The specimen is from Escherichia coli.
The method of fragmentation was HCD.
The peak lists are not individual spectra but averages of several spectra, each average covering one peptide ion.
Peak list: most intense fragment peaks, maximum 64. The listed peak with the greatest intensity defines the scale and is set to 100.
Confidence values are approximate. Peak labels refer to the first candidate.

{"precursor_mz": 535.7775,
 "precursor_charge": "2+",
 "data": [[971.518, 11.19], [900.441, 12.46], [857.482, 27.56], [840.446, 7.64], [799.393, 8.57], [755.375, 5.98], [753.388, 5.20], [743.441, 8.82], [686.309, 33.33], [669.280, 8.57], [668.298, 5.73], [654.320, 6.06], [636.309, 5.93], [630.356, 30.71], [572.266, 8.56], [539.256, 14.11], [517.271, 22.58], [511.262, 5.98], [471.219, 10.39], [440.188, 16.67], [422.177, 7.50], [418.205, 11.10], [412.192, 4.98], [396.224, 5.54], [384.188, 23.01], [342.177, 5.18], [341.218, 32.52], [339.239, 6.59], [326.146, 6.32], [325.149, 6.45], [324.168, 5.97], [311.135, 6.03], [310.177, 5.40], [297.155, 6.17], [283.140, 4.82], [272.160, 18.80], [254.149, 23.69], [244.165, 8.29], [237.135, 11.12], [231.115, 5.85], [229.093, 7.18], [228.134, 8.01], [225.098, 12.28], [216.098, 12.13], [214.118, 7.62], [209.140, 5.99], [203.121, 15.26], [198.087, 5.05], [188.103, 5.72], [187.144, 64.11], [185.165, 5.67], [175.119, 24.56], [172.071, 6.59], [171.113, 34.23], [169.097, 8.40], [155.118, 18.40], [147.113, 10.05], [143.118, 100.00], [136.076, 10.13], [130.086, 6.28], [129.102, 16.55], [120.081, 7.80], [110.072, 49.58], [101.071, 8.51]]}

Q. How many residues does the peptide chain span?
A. Number of residues: 10.

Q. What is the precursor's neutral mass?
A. 1069.540 Da, from (m/z − 1.00728) × 2.

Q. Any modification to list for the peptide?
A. None to report.

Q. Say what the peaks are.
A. [(384.188, "y(3)+ +HVE"), (471.219, "y(4)+ +S"), (572.266, "y(5)+ +T"), (686.309, "y(6)+ +N"), (799.393, "y(7)+ +I"), (900.441, "y(8)+ +T"), (171.113, "b(2)+ +GI"), (272.160, "b(3)+ +T"), (668.298, "y(6)-H2O+"), (669.280, "y(6)-NH3+"), (254.149, "b(3)-H2O+"), (143.118, "a(2)+"), (244.165, "a(3)+"), (324.168, "internal-SHV"), (326.146, "internal-TSH"), (440.188, "internal-NTSH"), (110.072, "H immonium")]

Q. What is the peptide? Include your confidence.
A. {"GITINTSHVE": "99%"}

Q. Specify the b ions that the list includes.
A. b2 and b3.